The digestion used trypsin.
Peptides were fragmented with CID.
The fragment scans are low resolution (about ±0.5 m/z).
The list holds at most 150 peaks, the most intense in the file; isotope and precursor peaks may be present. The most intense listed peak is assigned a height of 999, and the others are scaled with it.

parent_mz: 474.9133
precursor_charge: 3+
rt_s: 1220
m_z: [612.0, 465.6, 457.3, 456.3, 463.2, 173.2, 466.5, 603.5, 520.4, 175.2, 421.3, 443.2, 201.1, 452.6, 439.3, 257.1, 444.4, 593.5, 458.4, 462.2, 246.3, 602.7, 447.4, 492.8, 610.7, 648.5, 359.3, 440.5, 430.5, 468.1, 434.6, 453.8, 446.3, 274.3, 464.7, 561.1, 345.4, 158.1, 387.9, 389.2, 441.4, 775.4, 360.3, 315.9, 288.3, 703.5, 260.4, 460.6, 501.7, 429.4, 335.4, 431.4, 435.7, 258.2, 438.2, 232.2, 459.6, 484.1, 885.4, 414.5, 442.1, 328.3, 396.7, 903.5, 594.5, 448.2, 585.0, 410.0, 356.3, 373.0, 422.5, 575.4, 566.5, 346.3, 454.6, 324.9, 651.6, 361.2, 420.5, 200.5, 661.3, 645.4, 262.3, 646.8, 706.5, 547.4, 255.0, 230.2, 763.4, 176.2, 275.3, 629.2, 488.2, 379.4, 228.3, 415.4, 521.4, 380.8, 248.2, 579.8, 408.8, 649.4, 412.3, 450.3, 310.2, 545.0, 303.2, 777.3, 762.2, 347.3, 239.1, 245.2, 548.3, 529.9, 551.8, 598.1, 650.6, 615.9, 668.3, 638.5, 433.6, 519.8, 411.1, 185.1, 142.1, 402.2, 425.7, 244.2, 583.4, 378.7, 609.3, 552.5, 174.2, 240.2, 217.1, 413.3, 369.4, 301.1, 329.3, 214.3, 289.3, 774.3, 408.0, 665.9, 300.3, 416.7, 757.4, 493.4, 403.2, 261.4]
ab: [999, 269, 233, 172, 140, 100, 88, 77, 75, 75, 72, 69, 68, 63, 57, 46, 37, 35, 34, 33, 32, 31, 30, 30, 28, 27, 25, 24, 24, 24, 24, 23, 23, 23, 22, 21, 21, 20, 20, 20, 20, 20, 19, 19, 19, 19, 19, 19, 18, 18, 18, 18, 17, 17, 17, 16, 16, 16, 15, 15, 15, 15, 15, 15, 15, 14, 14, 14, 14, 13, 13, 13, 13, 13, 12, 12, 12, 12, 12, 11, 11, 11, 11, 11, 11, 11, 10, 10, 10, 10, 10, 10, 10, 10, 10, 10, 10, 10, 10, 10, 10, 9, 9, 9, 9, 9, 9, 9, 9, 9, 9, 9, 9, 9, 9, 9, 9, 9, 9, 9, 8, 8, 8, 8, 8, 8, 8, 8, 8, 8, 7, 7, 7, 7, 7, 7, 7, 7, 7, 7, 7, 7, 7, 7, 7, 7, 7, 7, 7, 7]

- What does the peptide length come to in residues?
  12 residues.

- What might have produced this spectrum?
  {"SITKTDEQVM[Oxidation]VR": 0.99}

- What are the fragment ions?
  y1: 175.2
y3: 421.3
y4: 520.4
y5: 648.5
y6^2: 389.2
y10^2: 612.0
b2: 201.1
b4: 430.5
b8^2: 452.6
y1-NH3: 158.1
a2: 173.2
y3 13C: 422.5
y4 13C: 521.4
y5 13C: 649.4

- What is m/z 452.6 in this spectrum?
  At m/z 452.6 the ion is b8^2, which denotes the first 8 residues (SITKTDEQ), charge 2+.